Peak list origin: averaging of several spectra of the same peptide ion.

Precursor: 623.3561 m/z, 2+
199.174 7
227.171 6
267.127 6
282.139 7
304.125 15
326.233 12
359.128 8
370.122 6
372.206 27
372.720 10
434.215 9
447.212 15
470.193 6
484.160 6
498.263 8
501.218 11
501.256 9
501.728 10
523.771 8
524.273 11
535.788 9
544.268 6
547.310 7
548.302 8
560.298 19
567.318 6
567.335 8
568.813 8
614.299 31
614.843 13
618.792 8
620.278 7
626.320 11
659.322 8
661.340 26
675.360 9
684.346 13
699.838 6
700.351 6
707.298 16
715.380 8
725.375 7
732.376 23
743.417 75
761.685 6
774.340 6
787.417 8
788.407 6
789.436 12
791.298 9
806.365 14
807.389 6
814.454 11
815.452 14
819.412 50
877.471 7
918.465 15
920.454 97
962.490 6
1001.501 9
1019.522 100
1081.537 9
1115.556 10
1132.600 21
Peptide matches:
1. LIVTSATLNADK: 0.99
Modifications: none; Theoretical neutral mass: 1244.6976 Da
Fragment assignments: a(2) = 199.174 | b(2) = 227.171 | b(3) = 326.233 | y(4) = 447.212 | y(10)-H2O++ = 501.256 | y(5) = 560.298 | b(6)-H2O = 567.335 | y(6) = 661.340 | y(7) = 732.376 | y(8) = 819.412 | y(9) = 920.454 | y(10)-H2O = 1001.501 | y(10) = 1019.522 | y(11) = 1132.600

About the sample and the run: The biological source of the sample is Zea mays. How were the ions fragmented? By CID.